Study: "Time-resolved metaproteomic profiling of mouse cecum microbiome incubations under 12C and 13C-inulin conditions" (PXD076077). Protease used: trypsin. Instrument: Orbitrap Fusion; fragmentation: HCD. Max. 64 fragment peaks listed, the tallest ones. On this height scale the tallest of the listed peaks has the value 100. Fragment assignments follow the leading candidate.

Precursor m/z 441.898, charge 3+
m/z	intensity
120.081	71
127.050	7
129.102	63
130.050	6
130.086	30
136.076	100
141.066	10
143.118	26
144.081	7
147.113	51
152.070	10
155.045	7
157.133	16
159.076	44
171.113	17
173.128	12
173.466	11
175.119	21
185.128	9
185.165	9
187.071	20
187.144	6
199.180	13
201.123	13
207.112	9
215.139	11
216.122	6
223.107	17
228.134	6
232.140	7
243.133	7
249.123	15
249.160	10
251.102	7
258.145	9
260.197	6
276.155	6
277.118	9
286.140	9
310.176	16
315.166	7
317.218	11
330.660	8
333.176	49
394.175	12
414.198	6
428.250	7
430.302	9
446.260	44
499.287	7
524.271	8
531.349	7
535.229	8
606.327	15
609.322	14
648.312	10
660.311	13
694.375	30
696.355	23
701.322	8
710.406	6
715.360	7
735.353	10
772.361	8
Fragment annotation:
* 136.076 = Imm-Y
* 129.102 = y1-H2O
* 147.113 = y1
* 333.176 = y3
* 446.260 = y4
* 130.086 = y1-NH3
* 696.355 = y6
* 609.322 = y5
* 258.145 = y2-H2O
* 499.287 = b5
* 315.166 = y3-H2O
* 428.250 = b4
* 715.360 = b7
* 276.155 = y2
ID: LKADAESYLGEK
Estimated confidence: almost certain, 99%
Calculated monoisotopic mass: 1322.6718 Da | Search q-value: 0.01 | Observed mass: 1322.672 Da